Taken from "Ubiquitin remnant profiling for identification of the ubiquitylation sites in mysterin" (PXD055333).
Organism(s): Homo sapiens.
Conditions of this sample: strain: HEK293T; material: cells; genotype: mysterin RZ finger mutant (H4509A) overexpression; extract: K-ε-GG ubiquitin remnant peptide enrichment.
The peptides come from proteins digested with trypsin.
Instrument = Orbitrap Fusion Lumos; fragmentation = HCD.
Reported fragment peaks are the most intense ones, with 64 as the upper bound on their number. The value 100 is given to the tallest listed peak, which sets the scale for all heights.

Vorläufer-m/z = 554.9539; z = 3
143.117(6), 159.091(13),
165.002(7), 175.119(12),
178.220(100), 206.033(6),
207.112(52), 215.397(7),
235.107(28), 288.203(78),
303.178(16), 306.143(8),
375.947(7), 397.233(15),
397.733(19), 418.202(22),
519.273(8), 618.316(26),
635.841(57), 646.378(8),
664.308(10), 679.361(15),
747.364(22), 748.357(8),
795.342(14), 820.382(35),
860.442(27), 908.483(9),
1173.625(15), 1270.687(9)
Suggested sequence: AYASPAK(+114.04)LESIDGAR
Probability: 99%
Mods: a diglycine remnant of ubiquitin on K7; Theoretical neutral mass: 1661.8373 Da; Precursor mass error: +1.5 ppm; Matched intensity: 47%; Bonds covered: 10 of 14; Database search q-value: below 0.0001; Species: Homo sapiens; Stretches of unproven order: A1-Y2, A6-K7, S10-I11, G13-A14
Peak labels: {"175.119": "y1", "207.112": "a2", "235.107": "b2", "303.178": "y3", "306.143": "b3", "418.202": "y4", "618.316": "y6", "635.841": "y11++", "679.361": "y12++", "747.364": "y7", "860.442": "y8", "1173.625": "y10", "1270.687": "y11"}